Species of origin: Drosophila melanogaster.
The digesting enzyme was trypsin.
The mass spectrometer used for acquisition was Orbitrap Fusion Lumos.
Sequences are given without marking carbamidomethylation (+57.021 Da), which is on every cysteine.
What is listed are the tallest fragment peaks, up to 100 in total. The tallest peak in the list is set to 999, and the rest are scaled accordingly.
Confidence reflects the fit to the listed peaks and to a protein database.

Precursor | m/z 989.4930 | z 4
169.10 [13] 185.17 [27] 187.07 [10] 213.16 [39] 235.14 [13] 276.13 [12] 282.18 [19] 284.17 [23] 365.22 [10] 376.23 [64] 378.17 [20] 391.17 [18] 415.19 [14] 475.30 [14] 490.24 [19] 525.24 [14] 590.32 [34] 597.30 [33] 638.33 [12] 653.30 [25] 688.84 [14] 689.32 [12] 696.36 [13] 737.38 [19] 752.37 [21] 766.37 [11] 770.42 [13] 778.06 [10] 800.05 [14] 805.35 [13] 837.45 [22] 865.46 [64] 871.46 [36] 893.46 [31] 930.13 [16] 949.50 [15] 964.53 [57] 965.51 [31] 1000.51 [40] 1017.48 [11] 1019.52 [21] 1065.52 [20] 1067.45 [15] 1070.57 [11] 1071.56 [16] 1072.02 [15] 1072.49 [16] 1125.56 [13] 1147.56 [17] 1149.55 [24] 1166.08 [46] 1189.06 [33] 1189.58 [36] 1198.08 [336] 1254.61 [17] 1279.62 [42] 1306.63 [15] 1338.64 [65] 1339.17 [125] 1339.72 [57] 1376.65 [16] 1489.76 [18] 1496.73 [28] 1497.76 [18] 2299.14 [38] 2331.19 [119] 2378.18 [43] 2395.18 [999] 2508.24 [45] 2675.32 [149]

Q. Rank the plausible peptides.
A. IVYVDFQVGEEPALPGVDEHATVLTQM(ox)ETSSQAIHK
Probability correct: 99%

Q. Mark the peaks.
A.
* 284.17 = y2+
* 770.42 = y7+
* 871.46 = y8+
* 1000.51 = y9+
* 1147.56 = y10+
* 688.84 = y12++
* 1489.76 = y13+
* 949.50 = y17++
* 1149.55 = y21++
* 2395.18 = y22+
* 1198.08 = y22++
* 2508.24 = y23+
* 1254.61 = y23++
* 213.16 = b2+
* 376.23 = b3+
* 475.30 = b4+
* 590.32 = b5+
* 737.38 = b6+
* 865.46 = b7+
* 964.53 = b8+
* 1279.62 = b11+
* 1376.65 = b12+
* 2331.19 = y22-CH4SO+
* 2378.18 = y22-NH3+
* 1166.08 = y22-CH4SO++
* 1189.06 = y22-H2O++
* 1189.58 = y22-NH3++
* 185.17 = a2+
* 837.45 = a7+
* 169.10 = int(PA)
* 187.07 = int(GE)
* 282.18 = int(PAL)
* 391.17 = int(DFQ)
* 490.24 = int(LTQM(ox))
* 525.24 = int(YVDF)